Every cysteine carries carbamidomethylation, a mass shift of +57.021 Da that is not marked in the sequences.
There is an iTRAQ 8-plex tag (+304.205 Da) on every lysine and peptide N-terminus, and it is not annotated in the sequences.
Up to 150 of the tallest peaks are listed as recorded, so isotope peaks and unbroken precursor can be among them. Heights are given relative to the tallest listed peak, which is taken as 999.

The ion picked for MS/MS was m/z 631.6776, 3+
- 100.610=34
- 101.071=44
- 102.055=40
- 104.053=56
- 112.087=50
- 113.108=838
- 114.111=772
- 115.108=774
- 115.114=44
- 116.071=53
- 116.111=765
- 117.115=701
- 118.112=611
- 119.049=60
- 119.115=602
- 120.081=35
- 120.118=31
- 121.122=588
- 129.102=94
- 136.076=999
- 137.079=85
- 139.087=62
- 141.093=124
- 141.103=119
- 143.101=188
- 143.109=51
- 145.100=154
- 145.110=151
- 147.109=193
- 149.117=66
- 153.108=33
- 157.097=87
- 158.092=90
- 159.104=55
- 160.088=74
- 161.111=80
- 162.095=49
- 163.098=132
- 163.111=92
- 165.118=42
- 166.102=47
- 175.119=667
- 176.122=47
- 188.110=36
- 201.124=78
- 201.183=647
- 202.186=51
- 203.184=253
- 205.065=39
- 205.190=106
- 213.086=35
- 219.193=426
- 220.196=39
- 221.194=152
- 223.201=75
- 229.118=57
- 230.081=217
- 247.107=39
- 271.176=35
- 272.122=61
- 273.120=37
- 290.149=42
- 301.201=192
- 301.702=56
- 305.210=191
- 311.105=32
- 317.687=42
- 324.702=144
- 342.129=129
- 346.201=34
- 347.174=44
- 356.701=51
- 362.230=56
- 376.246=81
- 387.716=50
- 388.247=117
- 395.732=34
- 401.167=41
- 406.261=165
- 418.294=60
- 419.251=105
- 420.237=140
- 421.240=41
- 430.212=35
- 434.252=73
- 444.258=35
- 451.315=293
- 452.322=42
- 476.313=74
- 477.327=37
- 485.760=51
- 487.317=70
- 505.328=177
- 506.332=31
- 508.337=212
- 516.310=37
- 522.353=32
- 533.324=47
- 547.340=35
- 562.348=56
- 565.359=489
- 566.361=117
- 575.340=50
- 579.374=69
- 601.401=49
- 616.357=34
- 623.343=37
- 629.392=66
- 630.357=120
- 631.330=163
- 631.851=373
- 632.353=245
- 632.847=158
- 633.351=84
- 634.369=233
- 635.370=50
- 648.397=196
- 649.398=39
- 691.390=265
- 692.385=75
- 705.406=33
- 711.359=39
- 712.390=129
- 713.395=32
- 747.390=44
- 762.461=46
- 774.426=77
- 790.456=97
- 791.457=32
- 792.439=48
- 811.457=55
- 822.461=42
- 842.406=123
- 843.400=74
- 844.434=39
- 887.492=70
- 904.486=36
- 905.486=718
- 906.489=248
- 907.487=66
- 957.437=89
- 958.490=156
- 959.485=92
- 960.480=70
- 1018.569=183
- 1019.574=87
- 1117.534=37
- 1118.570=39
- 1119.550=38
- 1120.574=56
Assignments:
  102.055 imm(E)
  104.053 imm(M)
  113.108 reporter ion
  114.111 reporter ion
  115.108 reporter ion
  115.114 reporter ion
  116.111 reporter ion
  117.115 reporter ion
  118.112 reporter ion
  119.115 reporter ion
  120.118 reporter ion
  121.122 reporter ion
  136.076 imm(Y)
  137.079 imm(Y) isotope
  272.122 int. GVD
  305.210 intact tag
  324.702 y4-64^2+
  356.701 y4^2+
  401.167 int. EGVD
  406.261 b1
  451.315 y1
  452.322 y1 isotope
  477.327 a2
  487.317 b2-18
  505.328 b2
  506.332 b2 isotope
  508.337 y2
  565.359 y3
  566.361 y3 isotope
  616.357 b3-18
  634.369 b3
  635.370 b3 isotope
  648.397 y4-64
  649.398 y4-64 isotope
  691.390 b4
  712.390 y4
  713.395 y4 isotope
  762.461 a5
  790.456 b5
  791.457 b5 isotope
  811.457 y5-64
  905.486 b6
  906.489 b6 isotope
  907.487 b6 2nd isotope
  1018.569 b7
  1019.574 b7 isotope
Top hit: TVEGVDLYM[+15.9949]GGK
Match confidence: 0.99
Modifications: oxidation on M9
Monoisotopic mass: 1892.0175 Da
Precursor error: -3.4 ppm
Cleavages seen: 11 of 11
Species: Microcystis aeruginosa

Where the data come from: Species sampled: Microcystis aeruginosa. Conditions of this sample: strain: FACHB-905; material: cells; medium: BG-11 with varied phosphorus; time: 7 days; mixed conditions: phosphorus 5.4 mg/L (2 replicates), 0.054 mg/L (3 replicates), 0 mg/L (3 replicates); fraction: SCX fraction 5. The protease used was trypsin. MS/MS on Q Exactive HF, fragmentation by HCD.